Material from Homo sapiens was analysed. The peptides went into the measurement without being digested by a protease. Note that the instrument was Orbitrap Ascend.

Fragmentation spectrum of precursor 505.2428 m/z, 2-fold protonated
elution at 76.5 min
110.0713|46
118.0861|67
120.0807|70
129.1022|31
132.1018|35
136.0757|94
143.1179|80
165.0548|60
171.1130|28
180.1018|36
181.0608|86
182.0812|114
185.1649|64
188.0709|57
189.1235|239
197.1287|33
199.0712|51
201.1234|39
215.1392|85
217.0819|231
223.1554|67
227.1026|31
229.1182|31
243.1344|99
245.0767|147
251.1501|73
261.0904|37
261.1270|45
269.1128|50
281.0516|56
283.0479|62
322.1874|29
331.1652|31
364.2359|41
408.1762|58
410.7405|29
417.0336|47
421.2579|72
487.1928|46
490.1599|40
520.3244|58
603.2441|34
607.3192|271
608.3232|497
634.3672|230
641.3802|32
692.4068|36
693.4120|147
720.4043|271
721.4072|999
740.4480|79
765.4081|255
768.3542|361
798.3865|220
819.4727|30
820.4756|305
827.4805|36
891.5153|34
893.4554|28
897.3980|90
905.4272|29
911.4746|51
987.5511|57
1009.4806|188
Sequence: DEMNVVRF
Probability: 99%
Alternative assignments: none
Mods: none; Formula: C43H68N12O14S; Share of listed intensity explained: 19%; Cleavages seen: 5 of 7; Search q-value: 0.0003; Protein match: Protein kinase C-binding protein NELL2 (NELL2, Q99435); Taxon: Homo sapiens; Observed mass: 1008.471 Da
Fragment annotation:
110.0713|46 unknown
118.0861|67 unknown
120.0807|70 Imm-F
129.1022|31 unknown
132.1018|35 unknown
136.0757|94 unknown
143.1179|80 unknown
165.0548|60 unknown
171.1130|28 unknown
180.1018|36 unknown
181.0608|86 unknown
182.0812|114 unknown
185.1649|64 unknown
188.0709|57 unknown
189.1235|239 unknown
197.1287|33 unknown
199.0712|51 unknown
201.1234|39 unknown
215.1392|85 unknown
217.0819|231 a2
223.1554|67 unknown
227.1026|31 unknown
229.1182|31 unknown
243.1344|99 unknown
245.0767|147 b2
251.1501|73 unknown
261.0904|37 unknown
261.1270|45 unknown
269.1128|50 unknown
281.0516|56 unknown
283.0479|62 unknown
322.1874|29 y2
331.1652|31 unknown
364.2359|41 unknown
408.1762|58 unknown
410.7405|29 unknown
417.0336|47 unknown
421.2579|72 y3
487.1928|46 unknown
490.1599|40 b4
520.3244|58 y4
603.2441|34 unknown
607.3192|271 unknown
608.3232|497 unknown
634.3672|230 y5
641.3802|32 unknown
692.4068|36 unknown
693.4120|147 unknown
720.4043|271 unknown
721.4072|999 unknown
740.4480|79 unknown
765.4081|255 y6
768.3542|361 unknown
798.3865|220 unknown
819.4727|30 unknown
820.4756|305 unknown
827.4805|36 unknown
891.5153|34 unknown
893.4554|28 unknown
897.3980|90 unknown
905.4272|29 unknown
911.4746|51 unknown
987.5511|57 unknown
1009.4806|188 p
Likely also present: HIIENIVAV [z=2] - 118.0861 y1, 189.1235 y2, 251.1501 b2, 364.2359 b3, 607.3192 b5, 720.4043 b6, 819.4727 b7